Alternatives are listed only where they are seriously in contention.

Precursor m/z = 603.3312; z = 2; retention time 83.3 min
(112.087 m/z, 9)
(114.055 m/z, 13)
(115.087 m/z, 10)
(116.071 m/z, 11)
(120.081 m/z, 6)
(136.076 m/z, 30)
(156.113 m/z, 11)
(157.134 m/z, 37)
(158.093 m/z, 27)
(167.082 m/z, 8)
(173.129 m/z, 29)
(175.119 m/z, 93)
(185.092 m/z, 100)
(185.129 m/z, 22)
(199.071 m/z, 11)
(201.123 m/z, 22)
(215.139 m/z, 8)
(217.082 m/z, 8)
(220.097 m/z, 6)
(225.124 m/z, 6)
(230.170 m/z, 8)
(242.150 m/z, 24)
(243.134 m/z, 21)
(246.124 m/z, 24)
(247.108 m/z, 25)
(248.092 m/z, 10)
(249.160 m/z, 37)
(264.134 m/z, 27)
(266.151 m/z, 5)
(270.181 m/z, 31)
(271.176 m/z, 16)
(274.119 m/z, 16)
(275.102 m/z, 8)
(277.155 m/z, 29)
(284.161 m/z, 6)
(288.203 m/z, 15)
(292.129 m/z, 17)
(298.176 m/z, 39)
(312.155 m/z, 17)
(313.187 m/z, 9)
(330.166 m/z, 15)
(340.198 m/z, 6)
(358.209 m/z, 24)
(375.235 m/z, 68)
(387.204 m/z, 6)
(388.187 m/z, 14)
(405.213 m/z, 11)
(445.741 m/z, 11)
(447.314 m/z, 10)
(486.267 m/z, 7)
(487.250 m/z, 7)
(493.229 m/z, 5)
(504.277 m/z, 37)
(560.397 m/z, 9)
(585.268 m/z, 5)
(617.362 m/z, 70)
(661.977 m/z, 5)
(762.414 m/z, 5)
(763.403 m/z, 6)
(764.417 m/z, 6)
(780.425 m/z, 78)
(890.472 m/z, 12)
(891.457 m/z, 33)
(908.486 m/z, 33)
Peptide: [+42.0106]-AALQYLESLR
Confidence: 0.99
Molecular formula: C54H88N14O17
Monoisotopic mass: 1204.6452 Da
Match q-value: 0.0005
Precursor neutral mass: 1204.648 Da
Residues whose order the peaks leave open: none
What each peak is:
(112.087 m/z, 9) [imm R-NH3]
(114.055 m/z, 13) [b1+]
(115.087 m/z, 10) [?]
(116.071 m/z, 11) [?]
(120.081 m/z, 6) [?]
(136.076 m/z, 30) [imm Y]
(156.113 m/z, 11) [?]
(157.134 m/z, 37) [internal-AL-CO]
(158.093 m/z, 27) [y1-NH3+]
(167.082 m/z, 8) [b2-H2O+]
(173.129 m/z, 29) [internal-SL-CO]
(175.119 m/z, 93) [y1+]
(185.092 m/z, 100) [b2+]
(185.129 m/z, 22) [internal-AL]
(199.071 m/z, 11) [internal-ES-H2O]
(201.123 m/z, 22) [internal-SL]
(215.139 m/z, 8) [internal-LE-CO]
(217.082 m/z, 8) [internal-ES]
(220.097 m/z, 6) [?]
(225.124 m/z, 6) [internal-LE-H2O]
(230.170 m/z, 8) [?]
(242.150 m/z, 24) [internal-LQ]
(243.134 m/z, 21) [internal-LE]
(246.124 m/z, 24) [?]
(247.108 m/z, 25) [?]
(248.092 m/z, 10) [?]
(249.160 m/z, 37) [internal-YL-CO]
(264.134 m/z, 27) [internal-QY-CO]
(266.151 m/z, 5) [?]
(270.181 m/z, 31) [a3+]
(271.176 m/z, 16) [y2-NH3+]
(274.119 m/z, 16) [?]
(275.102 m/z, 8) [?]
(277.155 m/z, 29) [internal-YL]
(284.161 m/z, 6) [?]
(288.203 m/z, 15) [y2+]
(292.129 m/z, 17) [internal-QY]
(298.176 m/z, 39) [b3+]
(312.155 m/z, 17) [internal-LES-H2O]
(313.187 m/z, 9) [internal-ALQ]
(330.166 m/z, 15) [internal-LES]
(340.198 m/z, 6) [?]
(358.209 m/z, 24) [y3-NH3+]
(375.235 m/z, 68) [y3+]
(387.204 m/z, 6) [?]
(388.187 m/z, 14) [?]
(405.213 m/z, 11) [internal-LQY]
(445.741 m/z, 11) [y7-H2O++]
(447.314 m/z, 10) [?]
(486.267 m/z, 7) [y4-H2O+]
(487.250 m/z, 7) [y4-NH3+]
(493.229 m/z, 5) [internal-YLES]
(504.277 m/z, 37) [y4+]
(560.397 m/z, 9) [?]
(585.268 m/z, 5) [?]
(617.362 m/z, 70) [y5+]
(661.977 m/z, 5) [?]
(762.414 m/z, 5) [y6-H2O+]
(763.403 m/z, 6) [y6-NH3+]
(764.417 m/z, 6) [?]
(780.425 m/z, 78) [y6+]
(890.472 m/z, 12) [y7-H2O+]
(891.457 m/z, 33) [y7-NH3+]
(908.486 m/z, 33) [y7+]

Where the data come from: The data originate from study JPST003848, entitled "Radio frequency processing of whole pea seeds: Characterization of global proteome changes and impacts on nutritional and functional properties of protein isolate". Organism of origin: Lathyrus oleraceus subsp. oleraceus. Conditions of this sample: material: seed protein isolate. Cleaved with trypsin. Mass spectrometer: Q Exactive. Fragmentation method: HCD.